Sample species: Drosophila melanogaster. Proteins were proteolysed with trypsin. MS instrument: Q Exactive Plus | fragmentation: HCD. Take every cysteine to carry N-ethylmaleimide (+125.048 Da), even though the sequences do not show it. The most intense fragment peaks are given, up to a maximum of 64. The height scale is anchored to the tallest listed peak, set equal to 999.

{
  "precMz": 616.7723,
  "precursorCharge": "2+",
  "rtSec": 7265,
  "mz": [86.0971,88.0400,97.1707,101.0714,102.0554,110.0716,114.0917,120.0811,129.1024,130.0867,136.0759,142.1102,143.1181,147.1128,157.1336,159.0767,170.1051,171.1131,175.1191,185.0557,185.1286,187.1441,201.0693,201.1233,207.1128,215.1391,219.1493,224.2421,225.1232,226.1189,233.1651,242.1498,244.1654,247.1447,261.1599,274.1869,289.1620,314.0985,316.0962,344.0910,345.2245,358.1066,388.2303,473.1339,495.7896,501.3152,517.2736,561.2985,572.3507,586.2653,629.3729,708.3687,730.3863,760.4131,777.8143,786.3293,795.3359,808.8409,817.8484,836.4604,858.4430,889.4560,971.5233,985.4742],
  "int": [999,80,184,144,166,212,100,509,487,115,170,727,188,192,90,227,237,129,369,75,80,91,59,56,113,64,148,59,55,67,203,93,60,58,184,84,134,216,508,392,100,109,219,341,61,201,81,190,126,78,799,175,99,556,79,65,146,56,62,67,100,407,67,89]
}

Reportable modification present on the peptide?
None to report.

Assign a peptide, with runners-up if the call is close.
DCEMGAIVNR (99%)

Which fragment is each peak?
mz,ion
86.10,Imm-L/I
629.37,y6
760.41,y7
316.10,a2
889.46,y8
344.09,b2
175.12,y1
473.13,b3
388.23,y3
501.32,y4
102.06,Imm-E
289.16,y2
572.35,y5
358.11,internal CE
242.15,internal GAI
157.13,internal AI-CO
185.13,internal AI
88.04,a1